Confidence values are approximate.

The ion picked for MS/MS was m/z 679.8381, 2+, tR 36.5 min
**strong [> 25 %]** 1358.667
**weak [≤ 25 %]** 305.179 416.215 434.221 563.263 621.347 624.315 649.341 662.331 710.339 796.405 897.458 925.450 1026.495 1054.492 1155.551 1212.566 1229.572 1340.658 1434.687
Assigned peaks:
  305.179 y3 +TGK
  434.221 y4 +E
  563.263 y5 +E
  710.339 y6 +F
  624.315 y11^2
  649.341 b6
  796.405 b7 +F
  925.450 b8 +E
  1054.492 b9 +E
  1155.551 b10 +T
  1212.566 b11 +G
  416.215 y4-H2O
  621.347 a6
  897.458 a8
  1026.495 a9
  1358.667 precursor
Candidates:
- (-17.03)-QRPNGIFEETGK (confident, 99%)
Elemental formula: C59H91N17O20
Theoretical neutral mass: 1357.6626 Da
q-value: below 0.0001
Stretches of unproven order: R2-I6

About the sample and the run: The proteins were cleaved with trypsin. Spectrometer: timsTOF Pro.